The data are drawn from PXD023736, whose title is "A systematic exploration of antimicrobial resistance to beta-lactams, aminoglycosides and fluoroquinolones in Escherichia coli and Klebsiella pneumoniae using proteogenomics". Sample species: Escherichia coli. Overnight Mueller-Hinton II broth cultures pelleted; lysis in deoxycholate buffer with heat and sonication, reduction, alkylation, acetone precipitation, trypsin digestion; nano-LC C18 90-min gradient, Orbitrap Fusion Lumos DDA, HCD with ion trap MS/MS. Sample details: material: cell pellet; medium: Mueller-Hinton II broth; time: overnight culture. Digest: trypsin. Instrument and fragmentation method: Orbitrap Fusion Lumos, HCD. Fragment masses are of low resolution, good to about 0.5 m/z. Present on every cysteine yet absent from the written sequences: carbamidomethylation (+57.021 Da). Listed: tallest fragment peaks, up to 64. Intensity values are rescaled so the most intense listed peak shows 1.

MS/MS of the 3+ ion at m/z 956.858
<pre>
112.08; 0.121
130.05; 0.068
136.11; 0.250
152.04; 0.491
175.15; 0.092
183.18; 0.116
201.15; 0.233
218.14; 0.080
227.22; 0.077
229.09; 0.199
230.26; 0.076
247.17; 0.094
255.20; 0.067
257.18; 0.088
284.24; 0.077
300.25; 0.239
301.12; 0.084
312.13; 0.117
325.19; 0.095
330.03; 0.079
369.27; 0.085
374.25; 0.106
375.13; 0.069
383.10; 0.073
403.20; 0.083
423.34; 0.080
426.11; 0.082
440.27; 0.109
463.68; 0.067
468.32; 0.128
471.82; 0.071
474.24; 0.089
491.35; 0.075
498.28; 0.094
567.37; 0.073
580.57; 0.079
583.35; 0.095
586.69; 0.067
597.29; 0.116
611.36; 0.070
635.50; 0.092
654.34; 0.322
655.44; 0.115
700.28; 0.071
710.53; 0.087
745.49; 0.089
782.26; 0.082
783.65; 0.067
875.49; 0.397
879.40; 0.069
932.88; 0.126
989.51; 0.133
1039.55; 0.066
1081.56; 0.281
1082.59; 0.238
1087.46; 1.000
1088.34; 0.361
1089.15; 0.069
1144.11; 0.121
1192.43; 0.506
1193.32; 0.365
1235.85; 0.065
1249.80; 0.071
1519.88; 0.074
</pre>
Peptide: no peptide assigned
Precursor neutral mass: 2867.552 Da